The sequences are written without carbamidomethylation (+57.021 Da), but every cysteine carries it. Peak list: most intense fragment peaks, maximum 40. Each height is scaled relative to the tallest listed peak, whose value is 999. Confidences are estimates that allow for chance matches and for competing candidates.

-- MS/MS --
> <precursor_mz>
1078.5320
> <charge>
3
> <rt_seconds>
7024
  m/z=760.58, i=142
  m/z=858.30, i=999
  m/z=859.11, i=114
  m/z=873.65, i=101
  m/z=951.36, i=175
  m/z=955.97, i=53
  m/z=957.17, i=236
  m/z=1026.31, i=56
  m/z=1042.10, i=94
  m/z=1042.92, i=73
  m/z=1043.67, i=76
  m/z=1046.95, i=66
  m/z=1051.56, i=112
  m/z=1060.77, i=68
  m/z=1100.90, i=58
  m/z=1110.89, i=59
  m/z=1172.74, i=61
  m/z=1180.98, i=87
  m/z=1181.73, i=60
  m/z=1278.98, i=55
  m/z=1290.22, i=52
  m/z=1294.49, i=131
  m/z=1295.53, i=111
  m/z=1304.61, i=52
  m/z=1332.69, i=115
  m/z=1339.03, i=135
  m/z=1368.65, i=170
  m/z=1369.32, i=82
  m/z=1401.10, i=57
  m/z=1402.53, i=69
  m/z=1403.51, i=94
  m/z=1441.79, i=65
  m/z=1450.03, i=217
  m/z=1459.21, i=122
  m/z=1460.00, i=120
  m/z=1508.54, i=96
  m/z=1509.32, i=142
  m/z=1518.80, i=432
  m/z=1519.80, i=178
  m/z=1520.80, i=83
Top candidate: ANQAIQM[Oxidation]ACQSLGEPGCTQAQ[Deamidated]VLSAATIVAK, low, 50%; else ANQAIQM[Oxidation]ACQSLGEPGCTQ[Deamidated]AQVLSAATIVAK, very low, 30%
Peak annotations under the best match: 858.30 [y17²⁺], 1518.80 [b14], 1519.80 [b14 M+1], 1368.65 [y26²⁺], 760.58 [y8], 1459.21 [b28²⁺], 1332.69 [b12], 1051.56 [y21²⁺], 873.65 [y9], 1180.98 [b22²⁺], 1172.74 [y12]

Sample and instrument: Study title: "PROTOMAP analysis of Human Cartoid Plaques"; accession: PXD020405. The sample material stems from Homo sapiens. Digestion enzyme: trypsin. Fragmentation | CID. The fragment scans are low resolution (about ±0.5 m/z).